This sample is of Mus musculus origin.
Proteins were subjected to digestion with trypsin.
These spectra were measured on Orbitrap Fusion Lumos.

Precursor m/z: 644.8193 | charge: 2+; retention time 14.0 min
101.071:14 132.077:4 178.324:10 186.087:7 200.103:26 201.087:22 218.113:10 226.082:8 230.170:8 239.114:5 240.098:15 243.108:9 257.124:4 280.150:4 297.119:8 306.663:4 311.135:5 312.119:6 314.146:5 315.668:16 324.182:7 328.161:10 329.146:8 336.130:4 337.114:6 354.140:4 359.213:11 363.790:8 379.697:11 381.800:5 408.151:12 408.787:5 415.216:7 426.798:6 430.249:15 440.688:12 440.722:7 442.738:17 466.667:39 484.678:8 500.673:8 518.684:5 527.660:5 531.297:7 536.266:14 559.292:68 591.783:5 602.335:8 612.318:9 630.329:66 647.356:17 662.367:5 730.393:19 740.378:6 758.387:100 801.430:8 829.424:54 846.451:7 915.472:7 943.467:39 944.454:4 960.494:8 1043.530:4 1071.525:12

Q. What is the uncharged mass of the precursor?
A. 1287.624 Da, which is the difference m/z − 1.00728 multiplied by 2.

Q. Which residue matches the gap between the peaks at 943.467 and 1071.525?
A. The gap amounts to 128.058; the matching residue is glutamine (Q) at residue mass 128.059.

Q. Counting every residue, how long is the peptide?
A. Residues: 10.

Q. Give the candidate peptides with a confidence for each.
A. [TMT6plex]-EAEAQANQQA
Probability: 99%

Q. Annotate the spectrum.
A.
| m/z | ion |
|---|---|
| 218.11 | y(2) |
| 359.21 | b(1) |
| 430.25 | b(2) |
| 559.29 | b(3) |
| 630.33 | b(4) |
| 758.39 | b(5) |
| 829.42 | b(6) |
| 943.47 | b(7) |
| 1071.53 | b(8) |
| 200.10 | y(2)-H2O |
| 201.09 | y(2)-NH3 |
| 328.16 | y(3)-H2O |
| 329.15 | y(3)-NH3 |
| 612.32 | b(4)-H2O |
| 740.38 | b(5)-H2O |
| 531.30 | a(3) |
| 602.34 | a(4) |
| 730.39 | a(5) |
| 801.43 | a(6) |
| 915.47 | a(7) |
| 1043.53 | a(8) |
| 186.09 | int. AN |
| 243.11 | int. NQ |
| 257.12 | int. QQ |
| 314.15 | int. QAN |
| 101.07 | immonium Q |
| 230.17 | whole tag |

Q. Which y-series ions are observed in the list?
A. y2.

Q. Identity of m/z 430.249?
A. m/z 430.249: b(2), the first 2 residues (EA), charge 1+.

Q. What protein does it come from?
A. Adapter Sh3bgrl (Sh3bgrl, Q9JJU8), residues 105 to 114.